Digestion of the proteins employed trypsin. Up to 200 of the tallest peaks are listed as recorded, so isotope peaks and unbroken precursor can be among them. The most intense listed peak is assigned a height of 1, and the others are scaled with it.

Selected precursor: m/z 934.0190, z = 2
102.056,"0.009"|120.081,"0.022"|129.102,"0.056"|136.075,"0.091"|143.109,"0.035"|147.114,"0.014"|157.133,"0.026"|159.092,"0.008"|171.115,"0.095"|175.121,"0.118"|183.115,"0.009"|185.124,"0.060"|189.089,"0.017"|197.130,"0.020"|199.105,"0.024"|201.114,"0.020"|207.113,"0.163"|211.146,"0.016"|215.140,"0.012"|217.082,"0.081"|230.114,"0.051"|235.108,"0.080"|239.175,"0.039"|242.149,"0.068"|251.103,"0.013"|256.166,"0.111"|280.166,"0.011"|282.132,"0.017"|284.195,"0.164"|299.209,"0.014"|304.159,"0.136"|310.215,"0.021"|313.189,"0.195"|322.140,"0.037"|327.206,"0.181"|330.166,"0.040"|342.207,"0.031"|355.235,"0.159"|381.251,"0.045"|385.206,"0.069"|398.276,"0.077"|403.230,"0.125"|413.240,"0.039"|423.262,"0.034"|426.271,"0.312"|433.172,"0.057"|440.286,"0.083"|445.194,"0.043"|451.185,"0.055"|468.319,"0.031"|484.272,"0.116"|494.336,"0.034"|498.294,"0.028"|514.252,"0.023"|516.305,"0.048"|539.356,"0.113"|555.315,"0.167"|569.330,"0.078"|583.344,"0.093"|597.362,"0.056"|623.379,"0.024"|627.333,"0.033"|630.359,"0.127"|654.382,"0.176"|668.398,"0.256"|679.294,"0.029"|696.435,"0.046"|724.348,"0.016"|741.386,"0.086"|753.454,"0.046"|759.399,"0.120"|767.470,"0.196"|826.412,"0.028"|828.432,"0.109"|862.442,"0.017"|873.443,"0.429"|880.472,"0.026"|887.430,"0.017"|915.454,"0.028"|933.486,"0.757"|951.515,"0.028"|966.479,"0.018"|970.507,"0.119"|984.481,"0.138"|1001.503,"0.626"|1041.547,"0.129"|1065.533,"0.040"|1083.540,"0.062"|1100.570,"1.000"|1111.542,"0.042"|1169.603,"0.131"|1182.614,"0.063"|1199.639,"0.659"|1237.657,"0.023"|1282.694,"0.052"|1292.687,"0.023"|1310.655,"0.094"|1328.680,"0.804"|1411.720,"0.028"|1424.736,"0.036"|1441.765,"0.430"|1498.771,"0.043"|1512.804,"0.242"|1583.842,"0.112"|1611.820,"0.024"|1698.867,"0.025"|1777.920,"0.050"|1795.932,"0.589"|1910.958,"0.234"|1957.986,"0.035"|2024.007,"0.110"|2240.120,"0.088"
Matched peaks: immonium E = 102.056; b2 = 171.115; y1 = 175.121; AIA internal = 256.166; b3 = 284.195; y2 = 304.159; b4 = 355.235; AALE internal = 385.206; a5 = 398.276; y3 = 403.230; ALEV internal = 413.240; b5 = 426.271; b6 = 539.356; y5 = 630.359; b7 = 668.398; y6-H2O = 741.386; y6 = 759.399; b8 = 767.470; y7 = 873.443; y8-NH3 = 984.481; y8 = 1001.503; y9-NH3 = 1083.540; y9 = 1100.570; y10-NH3 = 1182.614; y10 = 1199.639; y11 = 1328.680; y12-NH3 = 1424.736; y12 = 1441.765; y13 = 1512.804; y14 = 1583.842
ID: VAIAALEVVQNENLVER (firm)
Mods: none
Elemental formula: C81H139N23O27
Monoisotopic mass: 1866.0211 Da
Bonds covered: 14 of 16
Neutral mass: 1866.023 Da
Order not fixed by the main ion series: V1-A2, N13-L14